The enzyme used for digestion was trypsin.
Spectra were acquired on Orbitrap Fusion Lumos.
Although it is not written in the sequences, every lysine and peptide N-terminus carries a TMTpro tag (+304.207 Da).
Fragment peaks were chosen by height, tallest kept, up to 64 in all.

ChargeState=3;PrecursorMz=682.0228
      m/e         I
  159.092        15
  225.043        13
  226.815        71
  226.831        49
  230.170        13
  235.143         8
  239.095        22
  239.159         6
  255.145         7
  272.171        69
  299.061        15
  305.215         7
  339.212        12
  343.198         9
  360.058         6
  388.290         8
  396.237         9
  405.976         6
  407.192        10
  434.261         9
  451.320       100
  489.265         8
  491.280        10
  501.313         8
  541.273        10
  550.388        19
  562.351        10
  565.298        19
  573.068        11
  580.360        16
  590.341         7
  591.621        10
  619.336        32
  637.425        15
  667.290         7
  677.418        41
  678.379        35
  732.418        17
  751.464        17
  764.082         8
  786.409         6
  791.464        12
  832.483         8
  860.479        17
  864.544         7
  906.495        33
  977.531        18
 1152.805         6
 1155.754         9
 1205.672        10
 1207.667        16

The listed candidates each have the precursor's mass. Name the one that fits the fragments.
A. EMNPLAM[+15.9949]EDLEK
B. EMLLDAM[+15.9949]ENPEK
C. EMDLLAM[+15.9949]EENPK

Candidate B. The b and y ions that match come to 4 for A, 11 for B and 7 for C.

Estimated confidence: firm
Peak identities:
cleaved tag	305.22
y(3)++	339.21
y(4)++	396.24
b(1)+	434.26
y(1)+	451.32
y(2)-H2O+	562.35
b(2)+	565.30
y(2)+	580.36
y(3)+	677.42
b(3)+	678.38
b(4)+	791.46
b(5)+	906.50
b(6)+	977.53